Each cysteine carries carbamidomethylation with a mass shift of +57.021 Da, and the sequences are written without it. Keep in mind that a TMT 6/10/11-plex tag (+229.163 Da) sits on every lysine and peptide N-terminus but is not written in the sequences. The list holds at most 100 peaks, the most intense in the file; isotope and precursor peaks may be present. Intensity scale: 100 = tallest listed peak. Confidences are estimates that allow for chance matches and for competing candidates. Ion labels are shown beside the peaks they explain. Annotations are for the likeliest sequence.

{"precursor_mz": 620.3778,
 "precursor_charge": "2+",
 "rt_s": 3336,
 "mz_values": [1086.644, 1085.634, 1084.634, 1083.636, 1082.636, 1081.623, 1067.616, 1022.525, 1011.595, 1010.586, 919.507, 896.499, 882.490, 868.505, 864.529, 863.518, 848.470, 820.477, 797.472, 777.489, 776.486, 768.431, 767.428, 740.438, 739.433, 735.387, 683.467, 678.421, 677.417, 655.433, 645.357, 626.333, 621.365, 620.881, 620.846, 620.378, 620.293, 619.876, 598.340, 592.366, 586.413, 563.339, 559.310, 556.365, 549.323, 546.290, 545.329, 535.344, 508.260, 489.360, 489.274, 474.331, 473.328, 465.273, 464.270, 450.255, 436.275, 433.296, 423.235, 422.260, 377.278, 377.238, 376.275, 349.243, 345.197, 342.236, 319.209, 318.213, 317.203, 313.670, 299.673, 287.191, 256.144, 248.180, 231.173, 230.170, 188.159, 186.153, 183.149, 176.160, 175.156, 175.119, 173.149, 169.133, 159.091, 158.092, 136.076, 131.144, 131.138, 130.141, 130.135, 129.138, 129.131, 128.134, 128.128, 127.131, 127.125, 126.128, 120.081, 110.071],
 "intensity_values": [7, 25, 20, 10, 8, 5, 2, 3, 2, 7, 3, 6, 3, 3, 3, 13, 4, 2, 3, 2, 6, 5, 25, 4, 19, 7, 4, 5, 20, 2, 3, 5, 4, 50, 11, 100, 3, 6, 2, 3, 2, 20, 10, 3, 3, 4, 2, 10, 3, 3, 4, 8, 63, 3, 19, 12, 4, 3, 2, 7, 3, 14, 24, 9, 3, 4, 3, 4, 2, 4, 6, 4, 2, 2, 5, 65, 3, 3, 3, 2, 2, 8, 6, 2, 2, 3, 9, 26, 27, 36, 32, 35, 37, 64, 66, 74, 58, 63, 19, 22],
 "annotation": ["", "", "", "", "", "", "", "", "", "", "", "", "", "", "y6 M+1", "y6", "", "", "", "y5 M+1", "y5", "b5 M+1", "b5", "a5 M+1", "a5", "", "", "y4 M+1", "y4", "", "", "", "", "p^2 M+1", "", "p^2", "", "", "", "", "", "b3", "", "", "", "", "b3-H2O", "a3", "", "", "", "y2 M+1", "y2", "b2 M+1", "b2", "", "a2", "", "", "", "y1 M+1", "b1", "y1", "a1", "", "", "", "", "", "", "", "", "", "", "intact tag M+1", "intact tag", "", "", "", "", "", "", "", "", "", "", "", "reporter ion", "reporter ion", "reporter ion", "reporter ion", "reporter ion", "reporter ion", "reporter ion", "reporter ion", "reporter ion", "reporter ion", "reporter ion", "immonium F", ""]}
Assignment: FSVGFPK
Confidence: 85%
Could also be: none of these 15%
Theoretical neutral mass: 1238.7429 Da
Precursor error: -1.5 ppm
Explained intensity: 76%
Cleavages seen: 5 of 6
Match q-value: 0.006
Species: Mus musculus
Order not fixed by the main ion series: G4-F5

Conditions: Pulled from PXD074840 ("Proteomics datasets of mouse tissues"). The biological material was derived from Mus musculus. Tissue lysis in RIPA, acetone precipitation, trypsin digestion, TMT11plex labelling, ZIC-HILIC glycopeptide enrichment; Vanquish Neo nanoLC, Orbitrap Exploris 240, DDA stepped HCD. Conditions of this sample: strain: C57BL/6N; sex: male and female mixed in TMT set. Proteins were digested with trypsin. Spectra were recorded on Orbitrap Exploris 240 using HCD fragmentation.